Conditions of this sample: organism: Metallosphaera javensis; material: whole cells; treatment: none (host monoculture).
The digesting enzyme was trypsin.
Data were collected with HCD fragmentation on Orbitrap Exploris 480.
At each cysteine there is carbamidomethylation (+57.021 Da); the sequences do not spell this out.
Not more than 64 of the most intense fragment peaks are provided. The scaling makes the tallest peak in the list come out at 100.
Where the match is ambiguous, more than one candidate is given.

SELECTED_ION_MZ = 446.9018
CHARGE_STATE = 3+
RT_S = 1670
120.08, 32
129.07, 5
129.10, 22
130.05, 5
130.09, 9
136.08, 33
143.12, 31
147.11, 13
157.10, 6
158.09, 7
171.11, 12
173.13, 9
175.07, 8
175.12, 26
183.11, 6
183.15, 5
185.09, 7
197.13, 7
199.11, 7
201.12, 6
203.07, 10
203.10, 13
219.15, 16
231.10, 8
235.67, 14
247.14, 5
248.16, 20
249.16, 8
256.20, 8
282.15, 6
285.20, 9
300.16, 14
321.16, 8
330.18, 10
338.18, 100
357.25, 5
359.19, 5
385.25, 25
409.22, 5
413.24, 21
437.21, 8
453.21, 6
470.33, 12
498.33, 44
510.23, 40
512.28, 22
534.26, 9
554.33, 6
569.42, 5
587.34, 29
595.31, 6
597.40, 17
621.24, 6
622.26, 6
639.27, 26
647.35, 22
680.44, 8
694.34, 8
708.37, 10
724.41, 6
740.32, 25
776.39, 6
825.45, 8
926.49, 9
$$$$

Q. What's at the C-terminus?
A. Lysine, written K.

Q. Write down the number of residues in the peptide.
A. 12 amino acid residues.

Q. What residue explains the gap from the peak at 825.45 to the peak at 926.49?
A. With a residue mass of 101.05, threonine (T) matches the gap of 101.04.

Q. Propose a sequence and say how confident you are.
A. DSIPTTHPIETK
Estimated probability: 99%

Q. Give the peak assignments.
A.
* 129.10 = y1-H2O
* 130.09 = y1-NH3
* 147.11 = y1
* 175.07 = a2
* 203.07 = b2
* 248.16 = y2
* 359.19 = y3-H2O
* 512.28 = y9++
* 587.34 = y5
* 724.41 = y6
* 825.45 = y7
* 926.49 = y8

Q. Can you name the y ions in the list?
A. y1, y2, y5, y6, y7, y8 and y9.